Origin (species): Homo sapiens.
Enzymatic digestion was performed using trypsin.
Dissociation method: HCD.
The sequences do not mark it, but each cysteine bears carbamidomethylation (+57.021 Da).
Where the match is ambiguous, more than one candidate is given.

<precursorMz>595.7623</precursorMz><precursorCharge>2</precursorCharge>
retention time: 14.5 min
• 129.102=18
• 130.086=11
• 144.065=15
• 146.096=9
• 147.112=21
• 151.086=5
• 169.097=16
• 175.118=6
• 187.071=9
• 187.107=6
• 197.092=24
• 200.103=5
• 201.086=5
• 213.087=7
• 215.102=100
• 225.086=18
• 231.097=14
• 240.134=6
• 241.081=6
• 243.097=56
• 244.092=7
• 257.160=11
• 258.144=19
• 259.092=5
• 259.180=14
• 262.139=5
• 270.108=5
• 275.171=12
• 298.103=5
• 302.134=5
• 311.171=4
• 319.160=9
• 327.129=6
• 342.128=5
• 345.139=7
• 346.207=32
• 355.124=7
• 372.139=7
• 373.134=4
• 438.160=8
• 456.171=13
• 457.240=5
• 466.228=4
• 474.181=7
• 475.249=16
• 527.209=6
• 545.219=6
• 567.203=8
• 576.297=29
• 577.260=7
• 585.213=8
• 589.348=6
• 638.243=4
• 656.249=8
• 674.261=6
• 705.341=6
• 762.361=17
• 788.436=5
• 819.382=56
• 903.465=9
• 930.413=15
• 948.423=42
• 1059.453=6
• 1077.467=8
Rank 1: (+42.01)-AEEGGETEAQK
Est. probability: 99%
Elemental formula: C47H75N13O23
Calculated mass: 1189.5099 Da
Share of listed intensity explained: 70%
Bond coverage: 10 of 10
Source protein: SH3 domain-binding glutamic acid-rich protein (SH3BGR, P55822)
Order not shown by the fragments: none
Ions assigned: 215.102 a_2 | 243.097 b_2 | 819.382 y_8 | 948.423 y_9 | 346.207 y_3 | 576.297 y_5 | 147.112 y_1 | 258.144 y_2-NH3 | 129.102 y_1-H2O | 225.086 b_2-H2O | 762.361 y_7 | 475.249 y_4 | 930.413 y_9-H2O | 231.097 ET internal | 275.171 y_2 | 257.160 y_2-H2O | 130.086 y_1-NH3 | 187.071 EG internal | 1077.467 y_10 | 213.087 ET-H2O internal | 345.139 GGET internal | 244.092 EGG internal | 372.139 b_3 | 241.081 EE-H2O internal | 1059.453 y_10-H2O | 705.341 y_6 | 457.240 y_4-H2O | 259.092 EE internal | 200.103 AQ internal | 302.134 TEA internal | 201.086 EA internal | 373.134 EEGG internal